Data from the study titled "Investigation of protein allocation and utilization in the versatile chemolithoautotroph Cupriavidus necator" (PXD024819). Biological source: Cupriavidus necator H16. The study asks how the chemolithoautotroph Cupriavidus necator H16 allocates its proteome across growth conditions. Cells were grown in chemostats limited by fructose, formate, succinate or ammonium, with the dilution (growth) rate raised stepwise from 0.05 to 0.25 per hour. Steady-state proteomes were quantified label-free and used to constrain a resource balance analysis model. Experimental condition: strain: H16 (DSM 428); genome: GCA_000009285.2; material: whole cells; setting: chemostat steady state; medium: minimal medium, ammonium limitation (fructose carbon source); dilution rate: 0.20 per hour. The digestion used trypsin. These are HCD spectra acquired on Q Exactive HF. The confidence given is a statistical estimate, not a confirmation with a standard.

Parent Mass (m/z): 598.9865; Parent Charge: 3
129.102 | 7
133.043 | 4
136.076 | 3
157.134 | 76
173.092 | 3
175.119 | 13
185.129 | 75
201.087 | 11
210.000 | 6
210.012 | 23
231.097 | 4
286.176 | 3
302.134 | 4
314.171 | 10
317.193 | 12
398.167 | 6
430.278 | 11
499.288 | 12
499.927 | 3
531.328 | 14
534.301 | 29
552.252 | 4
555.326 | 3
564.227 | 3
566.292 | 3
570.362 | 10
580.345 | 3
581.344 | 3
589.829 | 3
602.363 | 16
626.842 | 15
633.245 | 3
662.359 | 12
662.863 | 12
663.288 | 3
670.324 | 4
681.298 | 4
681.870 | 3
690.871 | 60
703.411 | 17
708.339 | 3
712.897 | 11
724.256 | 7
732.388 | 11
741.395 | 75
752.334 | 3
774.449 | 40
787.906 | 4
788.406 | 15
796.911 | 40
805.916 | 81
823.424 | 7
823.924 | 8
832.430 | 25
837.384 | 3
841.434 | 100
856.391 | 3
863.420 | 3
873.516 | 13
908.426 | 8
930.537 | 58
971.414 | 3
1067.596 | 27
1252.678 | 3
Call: IAETGAGQHGVATATIAAR, secure
Formula: C75H127N25O26
Precursor error: -0.4 ppm
Backbone bonds with an ion: 16 of 18
From protein: Tryptophan synthase beta chain (trpB, Q0K8H5)
Measured neutral mass: 1793.938 Da
Order not shown by the fragments: G7-Q8
What each peak is: y1 at 175.119, y3 at 317.193, y4 at 430.278, y5 at 531.328, y6 at 602.363, y7 at 703.411, y8 at 774.449, y9 at 873.516, y10 at 930.537, y11 at 1067.596, y11 2+ at 534.301, y13 at 1252.678, y13 2+ at 626.842, y14 2+ at 662.359, y15 2+ at 690.871, y16 2+ at 741.395, y17 2+ at 805.916, y18 2+ at 841.434, b2 at 185.129, b3 at 314.171, y15-H2O 2+ at 681.870, y16-H2O 2+ at 732.388, y17-H2O 2+ at 796.911, y18-H2O 2+ at 832.430, a2 at 157.134, a3 at 286.176, internal AT at 173.092, internal AE at 201.087, internal ET at 231.097, internal AET at 302.134, y14 2+ isotope at 662.863